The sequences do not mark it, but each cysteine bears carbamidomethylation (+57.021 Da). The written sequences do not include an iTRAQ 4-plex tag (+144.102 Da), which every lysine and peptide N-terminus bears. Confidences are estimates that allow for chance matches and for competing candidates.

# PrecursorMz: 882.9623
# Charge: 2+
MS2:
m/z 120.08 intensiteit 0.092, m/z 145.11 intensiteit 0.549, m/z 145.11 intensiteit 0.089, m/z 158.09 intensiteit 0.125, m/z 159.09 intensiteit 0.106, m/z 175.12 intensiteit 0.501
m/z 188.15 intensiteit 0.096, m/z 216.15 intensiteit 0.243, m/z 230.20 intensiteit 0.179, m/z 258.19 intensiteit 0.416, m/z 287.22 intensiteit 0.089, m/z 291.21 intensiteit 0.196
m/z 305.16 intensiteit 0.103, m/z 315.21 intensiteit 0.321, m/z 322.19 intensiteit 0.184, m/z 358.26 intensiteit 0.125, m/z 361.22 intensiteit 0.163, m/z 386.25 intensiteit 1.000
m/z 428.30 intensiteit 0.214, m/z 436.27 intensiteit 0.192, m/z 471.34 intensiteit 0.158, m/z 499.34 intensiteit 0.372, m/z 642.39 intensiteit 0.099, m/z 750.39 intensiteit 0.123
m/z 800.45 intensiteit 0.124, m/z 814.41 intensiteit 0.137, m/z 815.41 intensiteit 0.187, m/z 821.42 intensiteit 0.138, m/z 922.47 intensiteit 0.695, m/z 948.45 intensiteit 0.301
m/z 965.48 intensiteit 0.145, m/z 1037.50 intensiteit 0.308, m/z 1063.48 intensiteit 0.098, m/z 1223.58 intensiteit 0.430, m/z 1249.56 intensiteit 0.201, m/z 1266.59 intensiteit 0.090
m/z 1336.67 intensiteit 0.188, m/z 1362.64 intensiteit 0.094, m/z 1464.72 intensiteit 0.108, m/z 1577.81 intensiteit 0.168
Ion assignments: 175.12 (y1 +R), 322.19 (y2 +F), 965.48 (y8), 1266.59 (y10 +WD), 258.19 (b1 +L), 386.25 (b2 +Q), 499.34 (b3 +I), 800.45 (b5 +WD), 158.09 (y1-NH3), 305.16 (y2-NH3), 948.45 (y8-NH3), 1063.48 (y9-NH3), 1249.56 (y10-NH3), 1362.64 (y11-NH3), 230.20 (a1), 358.26 (a2), 471.34 (a3), 120.08 (immonium F), 159.09 (immonium W), 145.11 (cleaved tag)
Rank 1: LQIWDTAGEERFR
How sure: high
Alternatives: none in contention
Modified residues: only the fixed ones; Share of listed intensity explained: 54%; Bonds covered: 6 of 12; Protein: small monomeric GTPase (Rab1a, Q3UB66); Residues: 62-74; Organism: Mus musculus; Order not fixed by the main ion series: W4-D5, T6-R11

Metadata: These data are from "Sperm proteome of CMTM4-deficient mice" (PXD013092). Organism of origin: Mus musculus. Proteins were subjected to digestion with trypsin. Instrument = Q Exactive.